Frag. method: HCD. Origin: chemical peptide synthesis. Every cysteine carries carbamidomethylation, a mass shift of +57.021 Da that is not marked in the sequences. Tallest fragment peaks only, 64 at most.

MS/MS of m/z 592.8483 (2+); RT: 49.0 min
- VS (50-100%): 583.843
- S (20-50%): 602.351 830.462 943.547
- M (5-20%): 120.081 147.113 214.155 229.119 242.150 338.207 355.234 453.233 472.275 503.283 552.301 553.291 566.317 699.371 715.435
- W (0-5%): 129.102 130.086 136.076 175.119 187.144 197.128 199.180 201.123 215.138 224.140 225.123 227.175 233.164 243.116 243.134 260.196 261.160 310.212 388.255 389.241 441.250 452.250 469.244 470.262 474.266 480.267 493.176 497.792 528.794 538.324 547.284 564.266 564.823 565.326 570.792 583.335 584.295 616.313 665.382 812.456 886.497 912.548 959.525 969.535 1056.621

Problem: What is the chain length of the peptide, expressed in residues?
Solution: Its length is 10 residues.

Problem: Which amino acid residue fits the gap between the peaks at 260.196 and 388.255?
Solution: A gap of 128.059 fits glutamine (Q), residue mass 128.059.

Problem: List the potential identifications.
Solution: QLIDIVDQLK, confident, 99%

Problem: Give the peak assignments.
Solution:
129.102 y1-18
130.086 y1-17
147.113 y1
199.180 internal-LI-28
201.123 internal-ID-28
214.155 a2
224.140 b2-18
225.123 b2-17
227.175 internal-LI
229.119 internal-ID
242.150 b2
260.196 y2
338.207 b3-17
355.234 b3
388.255 y3
452.250 b4-18
453.233 b4-17
470.262 b4
472.275 y8^2+
503.283 y4
566.317 b5-17
583.843 p-18^2+
602.351 y5
665.382 b6-17
715.435 y6
812.456 y7-18
830.462 y7
943.547 y8
1056.621 y9